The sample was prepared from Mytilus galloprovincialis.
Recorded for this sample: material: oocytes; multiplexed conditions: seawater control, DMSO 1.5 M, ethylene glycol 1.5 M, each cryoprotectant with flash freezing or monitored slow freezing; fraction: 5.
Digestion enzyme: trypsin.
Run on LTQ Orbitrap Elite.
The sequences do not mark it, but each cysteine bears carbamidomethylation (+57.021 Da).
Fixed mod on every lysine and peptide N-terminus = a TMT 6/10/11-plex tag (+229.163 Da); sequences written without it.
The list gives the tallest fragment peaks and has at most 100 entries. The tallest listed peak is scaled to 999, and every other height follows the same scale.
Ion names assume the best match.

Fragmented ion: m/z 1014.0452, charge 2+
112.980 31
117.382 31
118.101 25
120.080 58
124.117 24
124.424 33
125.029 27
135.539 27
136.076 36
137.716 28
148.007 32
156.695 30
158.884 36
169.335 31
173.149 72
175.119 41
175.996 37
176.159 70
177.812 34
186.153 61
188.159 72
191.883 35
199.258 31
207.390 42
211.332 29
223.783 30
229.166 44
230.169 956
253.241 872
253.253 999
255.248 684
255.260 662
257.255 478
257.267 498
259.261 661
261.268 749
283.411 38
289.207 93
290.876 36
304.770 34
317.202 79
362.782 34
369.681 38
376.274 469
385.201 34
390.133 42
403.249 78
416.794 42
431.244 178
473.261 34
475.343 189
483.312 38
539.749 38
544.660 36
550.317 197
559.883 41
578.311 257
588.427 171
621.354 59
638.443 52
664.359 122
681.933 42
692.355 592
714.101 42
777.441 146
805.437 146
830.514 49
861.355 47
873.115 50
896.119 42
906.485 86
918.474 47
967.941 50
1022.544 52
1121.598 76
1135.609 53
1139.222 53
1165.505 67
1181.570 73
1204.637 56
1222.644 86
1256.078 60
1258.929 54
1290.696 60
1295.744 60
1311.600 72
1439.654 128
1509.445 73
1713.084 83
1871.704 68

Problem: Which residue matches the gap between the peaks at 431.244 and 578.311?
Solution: The gap amounts to 147.067; the matching residue is phenylalanine (F) at residue mass 147.068.

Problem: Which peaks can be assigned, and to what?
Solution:
m/z 376.27: y1
m/z 475.34: y2
m/z 588.43: y3
m/z 1121.60: y8
m/z 1222.64: y9
m/z 317.20: b1
m/z 431.24: b2
m/z 578.31: b3
m/z 692.36: b4
m/z 805.44: b5
m/z 906.49: b6
m/z 1181.57: b9
m/z 1439.65: b11
m/z 1204.64: y9-H2O
m/z 289.21: a1
m/z 403.25: a2
m/z 550.32: a3
m/z 664.36: a4
m/z 777.44: a5
m/z 390.13: int MEE
m/z 120.08: imm(F)
m/z 230.17: cleaved tag

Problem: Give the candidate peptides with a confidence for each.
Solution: SNFNITGSMEELVK, probability 99%

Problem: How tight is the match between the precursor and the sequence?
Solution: Error -2.6 ppm vs. calculated m/z 1014.0478.

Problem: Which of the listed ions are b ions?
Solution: b1, b2, b3, b4, b5, b6, b9 and b11.

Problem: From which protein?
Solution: Long-chain-fatty-acid--CoA ligase (MGAL_10B018154, A0A8B6BMF4), residues 599 to 612; the same sequence is also encoded elsewhere (other genes: 1).

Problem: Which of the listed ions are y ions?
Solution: y1, y2, y3, y8 and y9.